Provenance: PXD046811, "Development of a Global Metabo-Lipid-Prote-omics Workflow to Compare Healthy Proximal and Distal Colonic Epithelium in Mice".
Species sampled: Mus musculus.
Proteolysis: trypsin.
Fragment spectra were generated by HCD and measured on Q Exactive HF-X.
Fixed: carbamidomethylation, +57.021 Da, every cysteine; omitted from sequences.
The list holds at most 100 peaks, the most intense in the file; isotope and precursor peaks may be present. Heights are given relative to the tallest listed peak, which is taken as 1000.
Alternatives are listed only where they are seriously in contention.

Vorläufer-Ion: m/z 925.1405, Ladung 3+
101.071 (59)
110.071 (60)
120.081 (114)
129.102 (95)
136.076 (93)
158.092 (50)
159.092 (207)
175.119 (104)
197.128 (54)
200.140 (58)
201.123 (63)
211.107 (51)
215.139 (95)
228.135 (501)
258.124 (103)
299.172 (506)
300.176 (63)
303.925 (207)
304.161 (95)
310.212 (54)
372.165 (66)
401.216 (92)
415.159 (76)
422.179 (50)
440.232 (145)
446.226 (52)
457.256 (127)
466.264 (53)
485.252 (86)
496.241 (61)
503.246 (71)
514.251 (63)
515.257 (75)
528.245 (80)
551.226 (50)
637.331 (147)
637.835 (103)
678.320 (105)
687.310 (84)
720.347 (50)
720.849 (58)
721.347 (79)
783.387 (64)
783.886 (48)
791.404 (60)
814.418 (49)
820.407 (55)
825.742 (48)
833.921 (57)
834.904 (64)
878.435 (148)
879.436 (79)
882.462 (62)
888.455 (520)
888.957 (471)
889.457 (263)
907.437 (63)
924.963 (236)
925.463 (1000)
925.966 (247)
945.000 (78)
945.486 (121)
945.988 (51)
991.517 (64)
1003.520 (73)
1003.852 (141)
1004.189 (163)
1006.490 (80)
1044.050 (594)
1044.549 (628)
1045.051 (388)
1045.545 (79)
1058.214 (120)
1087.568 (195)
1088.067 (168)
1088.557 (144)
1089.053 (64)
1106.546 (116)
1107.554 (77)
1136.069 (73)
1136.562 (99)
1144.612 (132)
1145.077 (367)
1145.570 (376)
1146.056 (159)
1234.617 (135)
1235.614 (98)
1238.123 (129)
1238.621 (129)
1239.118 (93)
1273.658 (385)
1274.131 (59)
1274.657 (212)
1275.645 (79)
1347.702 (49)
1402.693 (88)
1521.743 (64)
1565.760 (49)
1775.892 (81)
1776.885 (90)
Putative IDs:
1. INAWN(+0.98)SPTLPIYEPGLKEVVESCR	near certain
Mods: deamidation on N5
Calculated mass: 2772.3793 Da
Precursor mass error: +7.4 ppm
Explained intensity: 59%
Backbone bonds with an ion: 14 of 23
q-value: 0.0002
Protein's organism: Mus musculus
Neutral mass: 2772.400 Da
Fragment ions: 175.119 is y1+ +R; 422.179 is y3+ +SC; 551.226 is y4+ +E; 1006.490 is y8+; 1273.658 is y11+ +PGL; 637.331 is y11++; 1402.693 is y12+ +E; 1565.760 is y13+ +Y; 783.387 is y13++; 1775.892 is y15+ +PI; 888.455 is y15++; 945.000 is y16++ +L; 1044.050 is y18++ +PT; 1087.568 is y19++ +S; 1145.077 is y20++ +N(+0.98); 1238.123 is y21++ +W; 825.742 is y21+++; 228.135 is b2+ +IN; 299.172 is b3+ +A; 485.252 is b4+ +W; 687.310 is b6+ +N(+0.98)S; 158.092 is y1-NH3+; 1136.069 is y20-H2O++; 211.107 is b2-NH3+; 200.140 is a2+; 457.256 is a4+; 197.128 is TL-H2O internal; 215.139 is TL internal; 258.124 is AW internal; 372.165 is NAW internal; 136.076 is immonium Y; 159.092 is immonium W; 300.176 is b3+ iso1; 637.835 is y11++ iso1; 783.886 is y13++ iso1; 888.957 is y15++ iso1; 889.457 is y15++ iso2; 1044.549 is y18++ iso1; 1045.051 is y18++ iso2; 1045.545 is y18++ iso3; 1088.067 is y19++ iso1; 1136.562 is y20-H2O++ iso1; 1145.570 is y20++ iso1; 1238.621 is y21++ iso1; 1239.118 is y21++ iso2; 1274.657 is y11+ iso1; 1776.885 is y15+ iso1